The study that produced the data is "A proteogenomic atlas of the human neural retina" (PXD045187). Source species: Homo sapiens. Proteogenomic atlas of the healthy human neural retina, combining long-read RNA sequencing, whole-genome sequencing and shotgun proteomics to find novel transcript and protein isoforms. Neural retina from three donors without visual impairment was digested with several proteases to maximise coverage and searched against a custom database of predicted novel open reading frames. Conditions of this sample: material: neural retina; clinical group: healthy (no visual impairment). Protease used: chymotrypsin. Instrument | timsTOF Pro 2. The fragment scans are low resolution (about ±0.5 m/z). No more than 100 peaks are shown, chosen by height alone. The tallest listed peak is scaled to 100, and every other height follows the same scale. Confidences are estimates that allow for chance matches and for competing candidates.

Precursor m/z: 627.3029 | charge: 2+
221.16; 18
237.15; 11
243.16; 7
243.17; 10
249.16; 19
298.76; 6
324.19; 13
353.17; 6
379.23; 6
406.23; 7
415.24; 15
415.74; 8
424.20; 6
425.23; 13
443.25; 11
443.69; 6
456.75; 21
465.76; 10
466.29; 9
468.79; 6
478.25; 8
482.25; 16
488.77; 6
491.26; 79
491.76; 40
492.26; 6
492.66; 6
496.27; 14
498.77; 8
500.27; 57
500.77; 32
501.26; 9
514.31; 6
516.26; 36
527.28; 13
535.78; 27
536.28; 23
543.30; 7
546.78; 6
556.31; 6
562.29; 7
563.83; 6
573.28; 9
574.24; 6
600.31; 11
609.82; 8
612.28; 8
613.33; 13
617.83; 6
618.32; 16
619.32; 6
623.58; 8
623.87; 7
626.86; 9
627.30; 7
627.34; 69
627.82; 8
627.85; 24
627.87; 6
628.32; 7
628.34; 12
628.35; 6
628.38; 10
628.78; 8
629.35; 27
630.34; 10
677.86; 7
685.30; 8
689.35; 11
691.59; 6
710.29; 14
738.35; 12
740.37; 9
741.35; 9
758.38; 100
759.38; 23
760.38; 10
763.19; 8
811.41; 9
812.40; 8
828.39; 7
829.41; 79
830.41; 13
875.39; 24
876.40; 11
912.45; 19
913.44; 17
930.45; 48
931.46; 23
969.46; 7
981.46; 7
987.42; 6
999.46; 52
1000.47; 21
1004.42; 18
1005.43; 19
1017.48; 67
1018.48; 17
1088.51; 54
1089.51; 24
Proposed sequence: KNSGELEATSAF 99%
PTMs: none
Elemental formula: C53H84N14O21
Error: -1.8 ppm
Matched intensity: 42%
Bonds covered: 8 of 11
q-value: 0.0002
From protein: Telomeric repeat-binding factor 2-interacting protein 1 (TERF2IP, Q9NYB0)
Protein's organism: Homo sapiens
Precursor neutral mass: 1252.591 Da
Order taken from the database: K1-N2, S3-E5
Annotation: 758.38 [b7] | 829.41 [b8] | 1017.48 [b10] | 1088.51 [b11] | 999.46 [b10-H2O] | 930.45 [b9] | 516.26 [b5] | 629.35 [b6] | 1089.51 [b11 13C] | 759.38 [b7 13C] | 931.46 [b9 13C] | 912.45 [b9-H2O] | 1018.48 [b10 13C] | 618.32 [p-H2O²⁺] | 496.27 [y5] | 324.19 [y3] | 425.23 [y4] | 830.41 [b8 13C] | 738.35 [y7] | 237.15 [y2] | 243.17 [b2] | 630.34 [b6 13C] | 740.37 [b7-H2O] | 811.41 [b8-H2O] | 478.25 [y5-H2O] | 612.28 [b6-NH3]